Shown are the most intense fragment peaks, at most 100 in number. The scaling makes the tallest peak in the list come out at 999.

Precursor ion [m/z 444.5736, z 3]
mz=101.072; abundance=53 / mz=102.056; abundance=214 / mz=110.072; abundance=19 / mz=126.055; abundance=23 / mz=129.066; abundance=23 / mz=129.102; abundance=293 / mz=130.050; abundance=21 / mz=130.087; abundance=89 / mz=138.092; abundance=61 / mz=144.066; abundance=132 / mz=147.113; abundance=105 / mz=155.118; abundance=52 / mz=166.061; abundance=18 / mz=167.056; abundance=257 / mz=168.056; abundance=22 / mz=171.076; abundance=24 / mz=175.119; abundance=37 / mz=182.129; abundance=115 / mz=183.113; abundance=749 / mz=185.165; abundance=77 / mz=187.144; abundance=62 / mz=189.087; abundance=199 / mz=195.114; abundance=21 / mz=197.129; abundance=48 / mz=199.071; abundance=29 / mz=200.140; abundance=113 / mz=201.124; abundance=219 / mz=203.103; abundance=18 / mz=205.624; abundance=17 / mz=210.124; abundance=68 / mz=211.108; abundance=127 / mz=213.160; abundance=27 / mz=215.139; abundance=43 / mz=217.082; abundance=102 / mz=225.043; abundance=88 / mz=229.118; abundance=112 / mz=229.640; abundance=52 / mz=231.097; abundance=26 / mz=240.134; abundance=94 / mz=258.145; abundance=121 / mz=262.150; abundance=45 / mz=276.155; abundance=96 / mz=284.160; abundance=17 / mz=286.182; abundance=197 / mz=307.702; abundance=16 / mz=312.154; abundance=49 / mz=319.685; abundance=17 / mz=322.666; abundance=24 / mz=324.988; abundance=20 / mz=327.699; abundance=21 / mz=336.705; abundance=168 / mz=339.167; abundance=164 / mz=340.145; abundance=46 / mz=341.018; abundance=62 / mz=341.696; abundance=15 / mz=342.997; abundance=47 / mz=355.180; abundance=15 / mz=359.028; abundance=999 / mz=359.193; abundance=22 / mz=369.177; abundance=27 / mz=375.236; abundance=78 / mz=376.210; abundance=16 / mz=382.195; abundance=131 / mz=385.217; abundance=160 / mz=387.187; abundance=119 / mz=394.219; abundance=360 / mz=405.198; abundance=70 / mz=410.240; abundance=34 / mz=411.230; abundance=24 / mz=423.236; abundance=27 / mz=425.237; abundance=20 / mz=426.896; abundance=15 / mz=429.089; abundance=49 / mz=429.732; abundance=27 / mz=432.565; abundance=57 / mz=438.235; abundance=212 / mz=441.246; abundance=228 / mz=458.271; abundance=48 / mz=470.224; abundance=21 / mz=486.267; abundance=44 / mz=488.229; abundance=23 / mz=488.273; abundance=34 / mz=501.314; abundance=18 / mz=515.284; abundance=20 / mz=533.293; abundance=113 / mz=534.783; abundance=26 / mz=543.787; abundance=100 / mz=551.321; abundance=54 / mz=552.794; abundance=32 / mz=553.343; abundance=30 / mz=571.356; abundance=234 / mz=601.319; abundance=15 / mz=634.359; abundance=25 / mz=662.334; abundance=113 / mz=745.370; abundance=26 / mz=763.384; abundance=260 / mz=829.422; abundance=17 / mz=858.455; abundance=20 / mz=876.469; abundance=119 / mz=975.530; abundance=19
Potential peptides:
1. QVEVLTEKEEK, 99%
Theoretical neutral mass: 1330.6980 Da
Error: +0.7 ppm
Share of listed intensity explained: 33%
Cleavages seen: 9 of 10
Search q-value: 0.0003
Neutral mass: 1330.699 Da
Residues whose order the peaks leave open: Q1-V2
Annotated peaks:
  147.113 y1+
  276.155 y2+
  405.198 y3+
  203.103 y3++
  533.293 y4+
  662.334 y5+
  763.384 y6+
  382.195 y6++
  876.469 y7+
  975.530 y8+
  488.273 y8++
  552.794 y9++
  129.102 y1-H2O+
  130.087 y1-NH3+
  258.145 y2-H2O+
  387.187 y3-H2O+
  515.284 y4-H2O+
  322.666 y5-H2O++
  745.370 y6-H2O+
  858.455 y7-H2O+
  429.732 y7-H2O++
  543.787 y9-H2O++
  210.124 b2-H2O+
  211.108 b2-NH3+
  339.167 b3-H2O+
  438.235 b4-H2O+
  551.321 b5-H2O+
  101.072 a1+
  200.140 a2+
  359.193 int TEK
  102.056 E immonium

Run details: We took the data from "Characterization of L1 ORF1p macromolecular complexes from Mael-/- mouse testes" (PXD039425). The origin of the sample is Mus musculus. Sample details: strain: C57BL/6; material: testis extract; genotype: Mael knockout; time: 3 months of age; treatment: anti-ORF1p immunoprecipitation; rnase treatment: none. The protein sample was treated with trypsin for digestion. Spectra from Q Exactive, fragmentation method HCD.